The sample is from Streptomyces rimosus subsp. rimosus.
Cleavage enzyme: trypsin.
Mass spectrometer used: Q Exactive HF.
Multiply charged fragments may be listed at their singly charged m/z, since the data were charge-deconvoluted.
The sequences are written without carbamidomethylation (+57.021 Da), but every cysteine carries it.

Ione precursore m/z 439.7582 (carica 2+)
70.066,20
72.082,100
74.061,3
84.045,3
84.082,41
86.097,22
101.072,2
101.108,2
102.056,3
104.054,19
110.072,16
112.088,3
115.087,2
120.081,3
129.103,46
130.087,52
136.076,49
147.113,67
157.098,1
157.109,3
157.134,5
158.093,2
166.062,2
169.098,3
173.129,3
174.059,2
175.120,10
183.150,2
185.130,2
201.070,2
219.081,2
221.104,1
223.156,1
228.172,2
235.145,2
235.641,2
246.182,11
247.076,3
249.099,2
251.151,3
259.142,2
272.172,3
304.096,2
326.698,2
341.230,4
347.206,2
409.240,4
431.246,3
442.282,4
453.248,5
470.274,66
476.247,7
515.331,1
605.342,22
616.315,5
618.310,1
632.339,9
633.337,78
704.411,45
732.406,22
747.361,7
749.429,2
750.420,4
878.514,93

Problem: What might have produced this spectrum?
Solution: RALEYVK (95%)

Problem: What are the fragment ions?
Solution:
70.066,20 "n/a"
72.082,100 "V immonium"
74.061,3 "n/a"
84.045,3 "E-H2O immonium"
84.082,41 "K-NH3 immonium"
86.097,22 "L/I immonium"
101.072,2 "n/a"
101.108,2 "K immonium"
102.056,3 "E immonium"
104.054,19 "n/a"
110.072,16 "n/a"
112.088,3 "R-NH3 immonium"
115.087,2 "n/a"
120.081,3 "n/a"
129.103,46 "y(1)-H2O"
130.087,52 "y(1)-NH3"
136.076,49 "Y immonium"
147.113,67 "y(1)"
157.098,1 "n/a"
157.109,3 "n/a"
157.134,5 "int AL-CO"
158.093,2 "n/a"
166.062,2 "n/a"
169.098,3 "n/a"
173.129,3 "n/a"
174.059,2 "n/a"
175.120,10 "n/a"
183.150,2 "n/a"
185.130,2 "int AL"
201.070,2 "n/a"
219.081,2 "n/a"
221.104,1 "n/a"
223.156,1 "n/a"
228.172,2 "y(2)-H2O"
235.145,2 "n/a"
235.641,2 "b(4) 2+"
246.182,11 "y(2)"
247.076,3 "n/a"
249.099,2 "n/a"
251.151,3 "n/a"
259.142,2 "n/a"
272.172,3 "n/a"
304.096,2 "n/a"
326.698,2 "n/a"
341.230,4 "b(3)"
347.206,2 "n/a"
409.240,4 "n/a"
431.246,3 "parent-NH3 2+"
442.282,4 "a(4)"
453.248,5 "b(4)-NH3"
470.274,66 "b(4)"
476.247,7 "n/a"
515.331,1 "n/a"
605.342,22 "a(5)"
616.315,5 "b(5)-NH3"
618.310,1 "n/a"
632.339,9 "n/a"
633.337,78 "b(5)"
704.411,45 "a(6)"
732.406,22 "b(6)"
747.361,7 "n/a"
749.429,2 "n/a"
750.420,4 "n/a"
878.514,93 "parent"

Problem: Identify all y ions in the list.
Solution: y1 and y2.

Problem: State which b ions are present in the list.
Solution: b3, b4, b5 and b6.

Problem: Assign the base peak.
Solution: It is V immonium at m/z 72.082: the immonium ion of valine.